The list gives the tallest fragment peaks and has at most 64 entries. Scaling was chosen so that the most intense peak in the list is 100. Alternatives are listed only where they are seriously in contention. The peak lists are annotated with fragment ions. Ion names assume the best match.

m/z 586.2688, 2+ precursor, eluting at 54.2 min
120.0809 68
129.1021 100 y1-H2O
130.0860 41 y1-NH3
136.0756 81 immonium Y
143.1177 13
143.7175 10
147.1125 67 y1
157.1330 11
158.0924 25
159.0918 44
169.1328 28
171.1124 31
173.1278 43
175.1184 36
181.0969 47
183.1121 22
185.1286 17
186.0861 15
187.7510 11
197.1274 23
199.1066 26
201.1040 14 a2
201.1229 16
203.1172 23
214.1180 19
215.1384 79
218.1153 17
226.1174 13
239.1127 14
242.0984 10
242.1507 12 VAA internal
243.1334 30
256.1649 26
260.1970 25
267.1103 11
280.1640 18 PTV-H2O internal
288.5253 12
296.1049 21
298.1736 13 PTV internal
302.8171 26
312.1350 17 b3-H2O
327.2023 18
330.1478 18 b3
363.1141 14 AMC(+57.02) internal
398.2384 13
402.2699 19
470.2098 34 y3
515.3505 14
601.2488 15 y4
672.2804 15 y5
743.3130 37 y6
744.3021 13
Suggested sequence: MPTVAAMC(+57.02)YK (firm)
Modifications: carbamidomethylation on C8
Theoretical neutral mass: 1170.5236 Da
Error: -0.4 ppm
Intensity explained: 36%
Bonds covered: 6 of 9
Species: Proteus mirabilis
Observed mass: 1170.523 Da

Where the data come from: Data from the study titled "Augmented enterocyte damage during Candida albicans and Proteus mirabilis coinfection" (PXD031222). The study's record names Candida albicans and Proteus mirabilis HI4320. Conditions of this sample: strain: HI4320; medium: KBM cell culture medium; treatment: none (unconditioned medium); time: 5 h. The proteins had been digested by trypsin. Note that the instrument was Q Exactive HF.